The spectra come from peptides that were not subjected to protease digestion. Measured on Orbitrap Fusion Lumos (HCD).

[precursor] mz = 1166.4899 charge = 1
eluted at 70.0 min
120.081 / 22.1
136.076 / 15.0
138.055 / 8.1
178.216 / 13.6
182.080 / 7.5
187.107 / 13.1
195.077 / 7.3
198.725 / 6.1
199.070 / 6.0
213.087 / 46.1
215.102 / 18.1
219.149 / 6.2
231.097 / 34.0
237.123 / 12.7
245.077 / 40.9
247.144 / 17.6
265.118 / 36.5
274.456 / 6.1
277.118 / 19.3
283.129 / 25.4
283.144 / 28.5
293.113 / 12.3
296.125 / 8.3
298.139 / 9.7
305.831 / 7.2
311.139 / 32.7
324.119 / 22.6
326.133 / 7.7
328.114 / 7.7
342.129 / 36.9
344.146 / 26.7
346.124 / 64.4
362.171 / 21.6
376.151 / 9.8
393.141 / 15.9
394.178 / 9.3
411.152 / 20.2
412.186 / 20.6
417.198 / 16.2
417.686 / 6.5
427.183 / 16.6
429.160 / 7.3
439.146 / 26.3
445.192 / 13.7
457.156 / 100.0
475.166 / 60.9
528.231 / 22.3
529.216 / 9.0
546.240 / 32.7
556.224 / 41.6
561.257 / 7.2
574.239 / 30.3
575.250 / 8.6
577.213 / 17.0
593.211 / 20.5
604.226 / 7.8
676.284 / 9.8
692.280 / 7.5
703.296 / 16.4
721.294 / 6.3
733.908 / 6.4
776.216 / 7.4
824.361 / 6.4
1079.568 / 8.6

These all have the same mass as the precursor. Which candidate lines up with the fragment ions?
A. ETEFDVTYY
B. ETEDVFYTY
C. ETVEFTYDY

Candidate B, ETEDVFYTY. Compare the matched b and y ions: 3 for A, 6 for B and 2 for C.

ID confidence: almost certain, 99%
Identified fragments: 120.081 (imm. F), 136.076 (imm. Y), 182.080 (y1), 231.097 (b2), 265.118 (y2-H2O), 283.129 (y2), 326.133 (internal EDV-H2O), 328.114 (internal TED-H2O), 344.146 (internal EDV), 346.124 (internal TED), 362.171 (internal DVF), 394.178 (internal FYT-H2O), 412.186 (internal FYT), 445.192 (internal TEDV), 457.156 (b4-H2O), 475.166 (b4), 546.240 (a5), 556.224 (b5-H2O), 574.239 (b5), 575.250 (y4-H2O), 703.296 (b6-H2O), 721.294 (b6)